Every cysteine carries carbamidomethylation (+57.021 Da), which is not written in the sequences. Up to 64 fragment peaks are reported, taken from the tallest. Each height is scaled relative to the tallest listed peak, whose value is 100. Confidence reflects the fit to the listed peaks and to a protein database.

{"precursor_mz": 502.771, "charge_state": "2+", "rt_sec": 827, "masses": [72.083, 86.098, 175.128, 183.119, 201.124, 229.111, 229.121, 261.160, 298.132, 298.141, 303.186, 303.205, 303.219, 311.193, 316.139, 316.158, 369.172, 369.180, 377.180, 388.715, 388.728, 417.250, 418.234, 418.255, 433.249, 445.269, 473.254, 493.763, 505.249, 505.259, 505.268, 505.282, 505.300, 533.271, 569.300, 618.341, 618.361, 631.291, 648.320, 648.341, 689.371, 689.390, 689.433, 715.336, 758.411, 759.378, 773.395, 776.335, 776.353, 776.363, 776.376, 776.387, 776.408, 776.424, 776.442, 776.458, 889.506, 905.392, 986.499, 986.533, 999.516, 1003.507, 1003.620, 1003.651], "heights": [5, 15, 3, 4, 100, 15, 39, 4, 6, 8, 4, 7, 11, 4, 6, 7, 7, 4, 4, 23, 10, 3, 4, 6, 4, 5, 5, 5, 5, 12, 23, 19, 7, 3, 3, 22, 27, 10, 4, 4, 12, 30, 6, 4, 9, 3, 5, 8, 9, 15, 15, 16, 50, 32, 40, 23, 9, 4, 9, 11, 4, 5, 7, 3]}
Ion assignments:
mz,ion
303.219,y2
418.234,y3
505.268,y4
618.361,y5
689.390,y6
776.424,y7
388.715,y7++
889.506,y8
229.121,b2
758.411,y7-H2O
298.141,b3-H2O
369.180,b4-H2O
569.300,b6-H2O
201.124,a2
493.763,precursor-H2O++
86.098,imm(L/I)
Match: DLSALSDRK
Conf.: confident
Modified residues: none
Calculated mass: 1003.5298 Da
Bond coverage: 7 of 8
Protein's organism: Streptomyces globisporus
Observed mass: 1003.527 Da
Order taken from the database: R8-K9

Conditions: The origin of the sample is Streptomyces globisporus. The sample: material: mycelium; setting: rhizosphere isolate of wild medicinal plants; medium: ISP-4 broth; time: 3 days growth; extract: intracellular proteins, tryptic digest. Proteins were cut into peptides with trypsin. Spectrometer: TripleTOF 5600.